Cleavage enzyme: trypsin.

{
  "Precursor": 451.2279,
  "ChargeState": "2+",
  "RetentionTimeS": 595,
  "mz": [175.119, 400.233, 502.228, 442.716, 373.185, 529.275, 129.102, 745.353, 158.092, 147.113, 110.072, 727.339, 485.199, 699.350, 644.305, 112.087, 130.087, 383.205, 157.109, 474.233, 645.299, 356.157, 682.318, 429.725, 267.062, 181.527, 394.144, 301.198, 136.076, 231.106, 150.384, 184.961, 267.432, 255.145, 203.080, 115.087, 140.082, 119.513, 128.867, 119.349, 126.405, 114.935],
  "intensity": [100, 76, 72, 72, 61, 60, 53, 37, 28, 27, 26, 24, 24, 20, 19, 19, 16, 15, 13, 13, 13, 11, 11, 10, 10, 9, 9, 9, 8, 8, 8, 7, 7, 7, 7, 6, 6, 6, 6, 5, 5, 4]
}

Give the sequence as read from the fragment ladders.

Converting the precursor at m/z 451.2279 (2+) to neutral mass gives 900.441 Da.

The y-ion series, read from the C-terminus, with a start of 19.018 (water plus a proton):
y1 175.119: +156.101 = R
y3 400.233: +225.114 = perhaps P + Q (order unknown)
y4 529.275: +129.042 = E
y5 644.305: +115.030 = D
y6 745.353: +101.048 = T
The gap from the last y ion to the whole peptide (MH+) is 156.10, which corresponds to R

b ladder, starting at 1.007 for a proton, read from the N-terminus:
b? 373.185: +372.178 = possibly W + W
b? 502.228: +129.043 = E
b? 727.339: +225.111 = perhaps P + Q (order unknown)
The gap from the last b ion to the whole peptide (MH+, less water) is 156.10, which corresponds to R

Partial sequence: RTDE<225.111>R.

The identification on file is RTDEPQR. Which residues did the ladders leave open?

PQ accounts for the 225.111 gap (calc. 225.111).
The peptide's calculated mass is 900.441 Da.

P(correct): 99%
Peak labels:
  175.119 y1
  400.233 y3
  502.228 b4
  442.716 parent-NH3 2+
  373.185 b3
  529.275 y4
  745.353 y6
  158.092 y1-NH3
  727.339 b6
  485.199 b4-NH3
  699.350 a6
  644.305 y5
  112.087 immonium R-NH3
  383.205 y3-NH3
  157.109 y1-H2O
  474.233 a4
  356.157 b3-NH3